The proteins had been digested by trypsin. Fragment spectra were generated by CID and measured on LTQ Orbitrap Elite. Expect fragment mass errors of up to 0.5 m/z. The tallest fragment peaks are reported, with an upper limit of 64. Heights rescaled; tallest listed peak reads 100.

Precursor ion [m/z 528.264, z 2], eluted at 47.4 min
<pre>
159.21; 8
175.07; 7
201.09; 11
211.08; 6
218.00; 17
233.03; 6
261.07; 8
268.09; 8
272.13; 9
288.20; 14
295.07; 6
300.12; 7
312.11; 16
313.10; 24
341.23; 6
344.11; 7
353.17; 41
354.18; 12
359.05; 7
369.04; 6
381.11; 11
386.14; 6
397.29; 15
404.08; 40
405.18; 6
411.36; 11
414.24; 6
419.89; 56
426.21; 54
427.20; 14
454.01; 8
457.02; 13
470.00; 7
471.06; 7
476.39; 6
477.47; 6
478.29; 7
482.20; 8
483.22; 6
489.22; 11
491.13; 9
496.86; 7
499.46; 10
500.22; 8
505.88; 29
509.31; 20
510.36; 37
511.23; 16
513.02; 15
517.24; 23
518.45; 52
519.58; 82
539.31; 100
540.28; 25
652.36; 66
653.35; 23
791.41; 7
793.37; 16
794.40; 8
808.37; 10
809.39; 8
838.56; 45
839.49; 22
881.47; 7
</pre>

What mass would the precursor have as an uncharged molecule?
First m/z − 1.00728, then × 2: 1054.513 Da.

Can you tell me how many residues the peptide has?
The peptide has 8 residues.

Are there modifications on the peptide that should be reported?
Yes. To report: carbamidomethylation on C2.

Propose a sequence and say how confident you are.
GC[Carbamidomethyl]WIINHR
Probability correct: 0.99

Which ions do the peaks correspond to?
175.07 -> y1 +R, 312.11 -> y2 +H, 426.21 -> y3 +N, 539.31 -> y4 +I, 652.36 -> y5 +I, 838.56 -> y6 +W, 419.89 -> y6^2, 218.00 -> b2 +GC[Carbamidomethyl], 404.08 -> b3 +W, 517.24 -> b4 +I, 881.47 -> b7 +INH, 295.07 -> y2-17, 386.14 -> b3-18, 489.22 -> a4, 519.58 -> precursor-18^2, 159.21 -> W immonium, 405.18 -> b3 iso1, 427.20 -> y3 iso1, 540.28 -> y4 iso1, 653.35 -> y5 iso1, 839.49 -> y6 iso1

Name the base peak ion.
The annotation at m/z 539.31 is y4, which stands for the last 4 residues (INHR), charge 1+.

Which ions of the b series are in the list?
b2, b3, b4 and b7.

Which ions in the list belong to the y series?
y1, y2, y3, y4, y5 and y6.

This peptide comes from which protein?
Spore coat protein E (HNR31_003393, A0A7V9Z9J1), residues 37 to 44.